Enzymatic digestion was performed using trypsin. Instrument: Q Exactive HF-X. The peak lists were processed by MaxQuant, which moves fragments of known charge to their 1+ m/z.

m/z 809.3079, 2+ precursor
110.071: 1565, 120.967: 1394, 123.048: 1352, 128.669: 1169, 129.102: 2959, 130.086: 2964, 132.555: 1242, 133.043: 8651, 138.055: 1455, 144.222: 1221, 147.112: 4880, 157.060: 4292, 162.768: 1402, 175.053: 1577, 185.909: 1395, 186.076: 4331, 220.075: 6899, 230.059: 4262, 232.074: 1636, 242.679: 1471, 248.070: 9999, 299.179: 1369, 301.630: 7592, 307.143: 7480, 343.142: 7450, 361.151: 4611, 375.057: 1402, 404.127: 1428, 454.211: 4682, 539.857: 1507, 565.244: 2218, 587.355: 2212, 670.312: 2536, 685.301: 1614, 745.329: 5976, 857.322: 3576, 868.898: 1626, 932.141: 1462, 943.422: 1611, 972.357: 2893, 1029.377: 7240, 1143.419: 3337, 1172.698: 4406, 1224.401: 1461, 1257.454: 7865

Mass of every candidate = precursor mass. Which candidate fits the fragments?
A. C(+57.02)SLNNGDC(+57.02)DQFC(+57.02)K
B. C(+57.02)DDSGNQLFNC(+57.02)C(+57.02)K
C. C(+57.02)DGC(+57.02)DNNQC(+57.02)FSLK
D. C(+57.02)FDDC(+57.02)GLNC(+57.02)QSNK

Candidate A. Matched ions (b and y): 10 for A, 2 for B, 1 for C and 1 for D.

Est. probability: 99%
Peak assignments: 129.102 is y1-H2O, 130.086 is y1-NH3, 133.043 is a1, 147.112 is y1, 220.075 is a2, 230.059 is b2-H2O, 248.070 is b2, 307.143 is y2, 343.142 is b3-H2O, 361.151 is b3, 454.211 is y3, 565.244 is y4-NH3, 857.322 is y6, 972.357 is y7, 1029.377 is y8, 1143.419 is y9, 1257.454 is y10